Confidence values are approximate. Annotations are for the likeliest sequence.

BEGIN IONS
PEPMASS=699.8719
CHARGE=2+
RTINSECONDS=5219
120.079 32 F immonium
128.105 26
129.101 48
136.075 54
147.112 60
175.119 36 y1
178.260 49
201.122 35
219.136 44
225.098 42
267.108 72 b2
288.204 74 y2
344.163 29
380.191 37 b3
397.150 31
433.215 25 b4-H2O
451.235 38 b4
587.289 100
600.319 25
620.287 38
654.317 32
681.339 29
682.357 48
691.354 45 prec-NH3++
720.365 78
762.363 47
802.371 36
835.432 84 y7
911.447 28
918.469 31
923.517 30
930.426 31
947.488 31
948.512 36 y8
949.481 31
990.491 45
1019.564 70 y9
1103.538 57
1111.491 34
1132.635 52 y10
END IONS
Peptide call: EHLAIVFGEDIR
Probability: 99%
Modified residues: none; Error: -0.8 ppm; Intensity explained: 34%; Bonds covered: 6 of 11; Precursor neutral mass: 1397.729 Da

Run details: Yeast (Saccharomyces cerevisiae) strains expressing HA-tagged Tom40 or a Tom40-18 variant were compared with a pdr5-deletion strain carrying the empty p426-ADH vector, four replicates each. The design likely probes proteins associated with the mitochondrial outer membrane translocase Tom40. Protease: trypsin. Fragmentation method: HCD.